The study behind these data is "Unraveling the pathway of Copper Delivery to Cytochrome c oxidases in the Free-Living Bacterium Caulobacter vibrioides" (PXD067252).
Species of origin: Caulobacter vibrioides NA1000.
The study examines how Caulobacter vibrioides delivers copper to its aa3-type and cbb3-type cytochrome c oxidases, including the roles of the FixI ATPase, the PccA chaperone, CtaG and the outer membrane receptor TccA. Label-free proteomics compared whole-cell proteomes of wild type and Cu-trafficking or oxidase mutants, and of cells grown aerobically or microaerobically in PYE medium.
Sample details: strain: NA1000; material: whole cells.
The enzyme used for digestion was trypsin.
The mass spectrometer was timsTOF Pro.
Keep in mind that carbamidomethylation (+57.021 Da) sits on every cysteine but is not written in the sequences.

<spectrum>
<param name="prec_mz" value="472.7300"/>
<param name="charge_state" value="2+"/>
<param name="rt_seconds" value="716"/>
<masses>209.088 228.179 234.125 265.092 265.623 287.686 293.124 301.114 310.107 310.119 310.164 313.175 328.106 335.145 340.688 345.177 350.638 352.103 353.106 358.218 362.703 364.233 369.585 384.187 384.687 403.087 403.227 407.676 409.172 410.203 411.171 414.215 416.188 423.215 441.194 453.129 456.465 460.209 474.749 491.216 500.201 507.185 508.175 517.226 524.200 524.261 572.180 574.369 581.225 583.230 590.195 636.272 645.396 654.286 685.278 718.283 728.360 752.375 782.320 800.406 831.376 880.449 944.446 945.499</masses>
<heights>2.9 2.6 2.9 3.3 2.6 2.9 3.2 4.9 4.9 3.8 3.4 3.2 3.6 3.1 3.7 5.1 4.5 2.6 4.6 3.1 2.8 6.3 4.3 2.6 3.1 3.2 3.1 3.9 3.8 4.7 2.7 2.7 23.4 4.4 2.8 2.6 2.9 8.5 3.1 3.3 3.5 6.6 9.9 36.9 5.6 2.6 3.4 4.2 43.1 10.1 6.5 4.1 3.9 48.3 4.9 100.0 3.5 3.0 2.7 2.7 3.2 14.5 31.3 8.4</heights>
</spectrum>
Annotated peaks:
y3-CH4SO 345.177
y6-H2O^2 350.638
b3 364.233
y7-CH4SO^2 384.187
y7-NH3^2 407.676
y3 409.172
y7^2 416.188
y4-NH3 507.185
y5-CH4SO 517.226
y4 524.200
y5 581.225
y6-CH4SO 654.286
y6 718.283
y7 831.376
p 944.446
Interpretation: LLHGDM(ox)DK (99%)
Modifications: oxidation on M6; Elemental formula: C39H65N11O14S; Intensity explained: 61%; From protein: 1-(5-phosphoribosyl)-5-[(5-phosphoribosylamino)methylideneamino] imidazole-4-carboxamide isomerase (hisA, Q9A230); Location: 17-24; Protein's organism: Caulobacter vibrioides; Order not fixed by the main ion series: M6-K8